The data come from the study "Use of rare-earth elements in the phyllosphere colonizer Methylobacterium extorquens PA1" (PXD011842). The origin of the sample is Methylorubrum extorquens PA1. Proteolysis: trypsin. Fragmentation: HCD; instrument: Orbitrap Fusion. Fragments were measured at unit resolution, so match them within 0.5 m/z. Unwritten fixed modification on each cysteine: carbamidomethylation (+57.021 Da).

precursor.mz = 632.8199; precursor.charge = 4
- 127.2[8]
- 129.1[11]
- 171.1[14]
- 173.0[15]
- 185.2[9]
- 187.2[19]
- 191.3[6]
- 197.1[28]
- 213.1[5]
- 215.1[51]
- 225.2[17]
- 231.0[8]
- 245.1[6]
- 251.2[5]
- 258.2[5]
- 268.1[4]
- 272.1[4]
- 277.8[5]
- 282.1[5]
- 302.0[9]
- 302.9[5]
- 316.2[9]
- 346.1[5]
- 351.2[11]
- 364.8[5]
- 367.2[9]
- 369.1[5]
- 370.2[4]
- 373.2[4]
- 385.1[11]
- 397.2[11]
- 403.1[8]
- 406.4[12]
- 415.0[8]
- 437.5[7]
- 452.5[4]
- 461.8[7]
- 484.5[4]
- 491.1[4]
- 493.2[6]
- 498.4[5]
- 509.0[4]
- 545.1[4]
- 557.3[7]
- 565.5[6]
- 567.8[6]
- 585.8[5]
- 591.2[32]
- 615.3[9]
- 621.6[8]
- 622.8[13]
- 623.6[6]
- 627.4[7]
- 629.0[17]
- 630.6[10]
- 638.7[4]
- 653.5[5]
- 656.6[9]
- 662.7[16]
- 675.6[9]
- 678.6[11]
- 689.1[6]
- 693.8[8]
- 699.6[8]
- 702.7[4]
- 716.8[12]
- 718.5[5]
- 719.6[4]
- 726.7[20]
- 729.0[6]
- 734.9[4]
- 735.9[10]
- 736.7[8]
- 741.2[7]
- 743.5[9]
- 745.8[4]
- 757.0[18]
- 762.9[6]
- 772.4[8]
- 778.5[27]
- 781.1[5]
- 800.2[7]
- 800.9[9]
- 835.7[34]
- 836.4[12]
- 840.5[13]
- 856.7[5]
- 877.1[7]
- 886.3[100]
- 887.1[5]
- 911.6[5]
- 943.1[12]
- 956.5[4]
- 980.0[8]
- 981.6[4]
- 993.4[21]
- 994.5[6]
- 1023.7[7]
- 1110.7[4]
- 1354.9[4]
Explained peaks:
406.4: y3 +MQK
493.2: y4 +S
743.5: y6 +IH
621.6: y10^2
1354.9: y11 +L
800.2: y13^2 +ED
835.7: y14^2 +A
886.3: y15^2 +T
591.2: y15^3
993.4: y17^2 +TI
662.7: y17^3
129.1: y1-H2O
258.2: y2-NH3
225.2: b2-H2O
397.2: b4-H2O
627.4: b6-H2O
215.1: a2
272.1: a3
Putative peptide: EIGDETITAEDLKEQLIHSMQK, confident
PTMs: none | Monoisotopic mass: 2527.2476 Da | Precursor error: +1.1 ppm | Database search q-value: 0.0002 | Protein: DNA-directed RNA polymerase subunit omega (rpoZ, A9VYZ2) | Taxon: Methylorubrum extorquens